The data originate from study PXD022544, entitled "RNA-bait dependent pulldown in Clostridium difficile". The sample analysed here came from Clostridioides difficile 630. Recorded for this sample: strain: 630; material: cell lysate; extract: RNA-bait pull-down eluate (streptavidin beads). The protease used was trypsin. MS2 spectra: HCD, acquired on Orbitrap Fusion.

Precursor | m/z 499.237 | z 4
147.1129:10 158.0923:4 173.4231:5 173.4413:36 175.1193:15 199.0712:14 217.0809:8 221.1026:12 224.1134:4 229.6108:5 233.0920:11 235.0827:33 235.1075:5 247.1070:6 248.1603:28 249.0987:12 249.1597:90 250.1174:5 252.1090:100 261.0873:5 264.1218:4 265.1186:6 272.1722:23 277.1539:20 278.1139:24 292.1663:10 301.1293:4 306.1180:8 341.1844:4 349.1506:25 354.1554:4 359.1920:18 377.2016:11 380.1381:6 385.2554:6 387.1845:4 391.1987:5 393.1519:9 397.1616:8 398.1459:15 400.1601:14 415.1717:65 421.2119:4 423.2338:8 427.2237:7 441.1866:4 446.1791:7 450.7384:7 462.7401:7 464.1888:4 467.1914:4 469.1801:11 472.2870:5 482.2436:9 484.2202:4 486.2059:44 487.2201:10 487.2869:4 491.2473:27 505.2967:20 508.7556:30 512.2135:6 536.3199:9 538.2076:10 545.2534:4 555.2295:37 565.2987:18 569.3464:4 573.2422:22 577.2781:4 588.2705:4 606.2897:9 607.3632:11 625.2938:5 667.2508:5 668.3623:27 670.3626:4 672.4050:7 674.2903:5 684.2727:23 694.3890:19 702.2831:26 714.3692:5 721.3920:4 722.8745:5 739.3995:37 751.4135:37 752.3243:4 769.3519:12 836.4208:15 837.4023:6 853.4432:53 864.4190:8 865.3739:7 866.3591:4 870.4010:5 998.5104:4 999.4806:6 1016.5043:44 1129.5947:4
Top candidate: NHYASEYIYNAYKETK (almost certain)
Calculated mass: 1992.9218 Da; Share of listed intensity explained: 66%; Bond coverage: 14 of 15; Species: Clostridioides difficile
Peaks accounted for: [(147.1129, "y1"), (199.0712, "int SE-H2O"), (217.0809, "int SE"), (224.1134, "a2"), (235.0827, "b2-NH3"), (235.1075, "int YA"), (248.1603, "y2"), (249.1597, "int YI-CO"), (250.1174, "int YN-CO"), (252.1090, "b2"), (277.1539, "int YI"), (278.1139, "int YN"), (292.1663, "int YK"), (301.1293, "int HY"), (349.1506, "int YNA"), (359.1920, "y3-H2O"), (377.2016, "y3"), (391.1987, "int IYN"), (397.1616, "b3-H2O"), (398.1459, "b3-NH3"), (415.1717, "b3"), (427.2237, "y7++"), (469.1801, "b4-NH3"), (486.2059, "b4"), (487.2869, "y4-H2O"), (505.2967, "y4"), (508.7556, "y8++"), (512.2135, "int YNAY"), (555.2295, "b5-H2O"), (565.2987, "y9++"), (573.2422, "b5"), (668.3623, "y5"), (674.2903, "a6"), (684.2727, "b6-H2O"), (702.2831, "b6"), (721.3920, "y6-H2O"), (739.3995, "y6"), (836.4208, "y7-NH3"), (853.4432, "y7"), (865.3739, "b14-NH3++"), (999.4806, "y8-NH3"), (1016.5043, "y8"), (1129.5947, "y9")]